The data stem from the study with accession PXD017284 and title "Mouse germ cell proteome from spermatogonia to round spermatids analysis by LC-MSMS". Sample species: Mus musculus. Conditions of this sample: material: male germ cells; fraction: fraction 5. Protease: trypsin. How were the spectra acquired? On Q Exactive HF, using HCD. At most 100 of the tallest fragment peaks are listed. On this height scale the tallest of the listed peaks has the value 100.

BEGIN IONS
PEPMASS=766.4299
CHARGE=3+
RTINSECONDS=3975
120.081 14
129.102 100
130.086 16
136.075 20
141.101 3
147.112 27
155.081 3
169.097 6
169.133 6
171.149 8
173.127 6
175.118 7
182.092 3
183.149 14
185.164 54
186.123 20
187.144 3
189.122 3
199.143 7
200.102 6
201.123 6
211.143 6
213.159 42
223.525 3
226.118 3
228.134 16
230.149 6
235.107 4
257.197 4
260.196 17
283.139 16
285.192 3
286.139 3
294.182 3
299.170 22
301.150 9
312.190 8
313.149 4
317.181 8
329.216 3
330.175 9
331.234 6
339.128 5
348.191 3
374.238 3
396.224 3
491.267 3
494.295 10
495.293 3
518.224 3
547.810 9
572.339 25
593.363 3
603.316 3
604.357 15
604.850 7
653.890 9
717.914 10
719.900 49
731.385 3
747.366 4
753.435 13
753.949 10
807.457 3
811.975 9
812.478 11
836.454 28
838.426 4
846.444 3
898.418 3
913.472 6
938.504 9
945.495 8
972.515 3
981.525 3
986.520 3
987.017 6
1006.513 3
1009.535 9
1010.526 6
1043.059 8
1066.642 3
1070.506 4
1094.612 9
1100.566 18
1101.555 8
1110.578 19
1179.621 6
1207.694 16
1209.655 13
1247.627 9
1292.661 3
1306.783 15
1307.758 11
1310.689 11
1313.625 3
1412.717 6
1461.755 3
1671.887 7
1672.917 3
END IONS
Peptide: KKPAGPSVSELIVQAVSSSKER (80%); alternatively LVINGKPITIFQERDPTNIK isolated at M+1 (10%)
Neutral mass: 2296.268 Da
Peaks accounted for (first sequence): 129.102 [b2++], 299.170 [internal-VQA], 1207.694 [b12+], 1306.783 [b13+], 604.357 [b12++], 753.435 [b15++], 717.914 [b14++], 547.810 [b11++], 653.890 [b13++], 1094.612 [b11+], 175.118 [y1+], 257.197 [b2+], 313.149 [internal-AGPS], 807.457 [y15-H2O++], 491.267 [b10++], 981.525 [b10+], 846.444 [y8-NH3+], 972.515 [y19++], 226.118 [internal-PAG]